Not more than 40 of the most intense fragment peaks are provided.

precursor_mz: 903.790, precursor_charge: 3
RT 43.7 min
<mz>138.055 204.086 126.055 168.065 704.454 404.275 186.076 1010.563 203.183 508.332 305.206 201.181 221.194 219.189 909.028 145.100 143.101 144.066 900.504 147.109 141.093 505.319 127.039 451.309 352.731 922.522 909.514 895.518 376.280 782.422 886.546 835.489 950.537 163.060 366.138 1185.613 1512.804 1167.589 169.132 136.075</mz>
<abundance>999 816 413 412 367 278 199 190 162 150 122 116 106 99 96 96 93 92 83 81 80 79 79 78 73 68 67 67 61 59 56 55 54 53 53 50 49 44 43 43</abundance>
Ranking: not identified
Measured neutral mass: 2708.348 Da

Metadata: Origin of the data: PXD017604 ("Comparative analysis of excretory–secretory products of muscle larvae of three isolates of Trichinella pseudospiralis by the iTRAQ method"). The sample was obtained from Trichinella pseudospiralis. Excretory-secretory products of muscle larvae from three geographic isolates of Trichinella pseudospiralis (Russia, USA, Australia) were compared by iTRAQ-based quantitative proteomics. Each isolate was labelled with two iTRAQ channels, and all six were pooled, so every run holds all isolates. ES proteins digested enzymatically, labelled with iTRAQ (113/117 USA, 114/118 AUS, 115/119 RUS), pooled and fractionated; LC-MS/MS on Q Exactive. Experimental condition: material: excretory-secretory products of muscle larvae; time: muscle larva stage; isolates mixed: USA, Australia, Russia (2 channels each). The digest was prepared with trypsin. Spectra were acquired on Q Exactive.